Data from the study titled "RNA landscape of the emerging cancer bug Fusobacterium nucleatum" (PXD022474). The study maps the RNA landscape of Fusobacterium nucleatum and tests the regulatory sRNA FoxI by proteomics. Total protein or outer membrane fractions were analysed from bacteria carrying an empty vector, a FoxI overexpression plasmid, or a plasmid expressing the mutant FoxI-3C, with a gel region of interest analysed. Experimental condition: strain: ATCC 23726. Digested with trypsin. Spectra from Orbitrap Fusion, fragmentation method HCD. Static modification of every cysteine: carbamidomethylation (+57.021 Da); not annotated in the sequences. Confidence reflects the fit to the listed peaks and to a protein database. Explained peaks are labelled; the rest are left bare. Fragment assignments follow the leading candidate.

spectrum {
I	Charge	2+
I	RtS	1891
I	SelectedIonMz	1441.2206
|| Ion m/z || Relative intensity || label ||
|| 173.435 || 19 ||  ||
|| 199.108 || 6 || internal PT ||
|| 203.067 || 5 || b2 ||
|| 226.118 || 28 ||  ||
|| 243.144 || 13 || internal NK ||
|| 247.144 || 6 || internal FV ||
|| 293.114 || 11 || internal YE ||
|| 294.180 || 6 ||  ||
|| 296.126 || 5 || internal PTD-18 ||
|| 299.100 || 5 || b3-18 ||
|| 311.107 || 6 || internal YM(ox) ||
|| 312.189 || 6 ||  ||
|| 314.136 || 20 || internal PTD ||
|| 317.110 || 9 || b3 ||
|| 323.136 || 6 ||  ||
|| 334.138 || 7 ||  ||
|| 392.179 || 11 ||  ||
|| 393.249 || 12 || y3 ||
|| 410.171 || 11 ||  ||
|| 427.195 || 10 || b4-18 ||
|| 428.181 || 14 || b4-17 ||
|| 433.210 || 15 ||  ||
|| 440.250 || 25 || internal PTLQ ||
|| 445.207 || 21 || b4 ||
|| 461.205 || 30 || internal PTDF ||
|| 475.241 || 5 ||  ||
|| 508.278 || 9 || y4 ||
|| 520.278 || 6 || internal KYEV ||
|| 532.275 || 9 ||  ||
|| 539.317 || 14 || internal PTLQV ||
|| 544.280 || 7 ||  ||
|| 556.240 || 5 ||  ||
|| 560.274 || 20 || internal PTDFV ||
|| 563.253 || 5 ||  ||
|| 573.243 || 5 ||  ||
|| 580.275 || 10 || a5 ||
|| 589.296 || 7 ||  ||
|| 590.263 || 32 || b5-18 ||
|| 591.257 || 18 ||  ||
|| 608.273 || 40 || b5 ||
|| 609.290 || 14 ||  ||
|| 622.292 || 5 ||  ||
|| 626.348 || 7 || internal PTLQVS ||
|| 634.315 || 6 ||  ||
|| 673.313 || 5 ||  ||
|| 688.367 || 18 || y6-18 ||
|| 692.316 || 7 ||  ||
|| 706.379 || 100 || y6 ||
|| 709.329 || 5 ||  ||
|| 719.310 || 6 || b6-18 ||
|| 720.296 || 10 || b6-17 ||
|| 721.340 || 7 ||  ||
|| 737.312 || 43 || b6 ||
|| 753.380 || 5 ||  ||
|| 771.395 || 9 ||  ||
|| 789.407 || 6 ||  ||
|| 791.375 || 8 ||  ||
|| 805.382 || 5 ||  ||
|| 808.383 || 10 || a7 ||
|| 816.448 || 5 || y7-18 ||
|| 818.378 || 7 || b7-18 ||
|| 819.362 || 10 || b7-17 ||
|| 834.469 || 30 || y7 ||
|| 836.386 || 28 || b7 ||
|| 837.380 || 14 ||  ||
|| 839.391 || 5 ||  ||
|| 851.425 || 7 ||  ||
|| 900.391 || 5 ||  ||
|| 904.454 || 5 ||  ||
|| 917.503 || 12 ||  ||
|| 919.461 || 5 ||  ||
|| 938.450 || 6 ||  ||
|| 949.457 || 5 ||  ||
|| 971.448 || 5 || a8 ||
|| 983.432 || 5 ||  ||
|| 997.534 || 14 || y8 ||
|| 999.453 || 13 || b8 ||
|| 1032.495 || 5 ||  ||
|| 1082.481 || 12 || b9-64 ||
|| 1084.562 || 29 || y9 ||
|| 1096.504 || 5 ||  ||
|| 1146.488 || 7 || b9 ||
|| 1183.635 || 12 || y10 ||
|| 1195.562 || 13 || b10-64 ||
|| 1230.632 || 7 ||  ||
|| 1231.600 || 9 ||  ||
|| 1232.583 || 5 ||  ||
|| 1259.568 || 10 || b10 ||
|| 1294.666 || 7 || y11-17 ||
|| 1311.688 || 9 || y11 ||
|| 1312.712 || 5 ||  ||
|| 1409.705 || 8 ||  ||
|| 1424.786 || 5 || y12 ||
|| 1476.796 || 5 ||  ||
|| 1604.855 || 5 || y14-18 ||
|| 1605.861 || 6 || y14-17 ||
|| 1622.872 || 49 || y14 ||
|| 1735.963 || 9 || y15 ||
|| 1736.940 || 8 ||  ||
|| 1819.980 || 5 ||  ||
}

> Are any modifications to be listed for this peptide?
Yes. The peptide carries the following: oxidation on M9.

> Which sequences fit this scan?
{"DSNKYEVYM(ox)LPTLQVSYKPTDFVK": "very high, 99%"}

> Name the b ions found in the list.
b2, b3, b4, b5, b6, b7, b8, b9 and b10.

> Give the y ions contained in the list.
y3, y4, y6, y7, y8, y9, y10, y11, y12, y14 and y15.